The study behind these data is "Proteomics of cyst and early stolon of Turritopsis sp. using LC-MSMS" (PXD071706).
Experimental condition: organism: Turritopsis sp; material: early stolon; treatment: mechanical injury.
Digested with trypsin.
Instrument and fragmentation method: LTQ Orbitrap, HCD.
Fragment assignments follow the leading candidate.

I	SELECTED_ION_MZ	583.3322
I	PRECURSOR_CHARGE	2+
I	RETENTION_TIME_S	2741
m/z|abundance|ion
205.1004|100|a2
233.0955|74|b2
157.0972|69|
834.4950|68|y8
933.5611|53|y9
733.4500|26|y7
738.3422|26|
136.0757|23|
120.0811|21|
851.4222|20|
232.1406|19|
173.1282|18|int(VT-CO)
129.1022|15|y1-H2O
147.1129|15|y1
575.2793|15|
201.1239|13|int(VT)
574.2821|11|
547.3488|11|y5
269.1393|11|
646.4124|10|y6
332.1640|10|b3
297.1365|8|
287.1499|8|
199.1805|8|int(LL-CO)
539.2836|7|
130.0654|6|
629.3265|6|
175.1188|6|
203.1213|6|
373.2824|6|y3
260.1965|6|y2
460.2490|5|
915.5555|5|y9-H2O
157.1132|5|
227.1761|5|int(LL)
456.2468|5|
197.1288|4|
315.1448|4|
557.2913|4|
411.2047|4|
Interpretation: TMVTSVSSLLK, 99%
Modifications: none | Precursor mass error: +6.4 ppm | Share of listed intensity explained: 60% | Cleavages seen: 8 of 10 | Residues the ladder does not order: T1-M2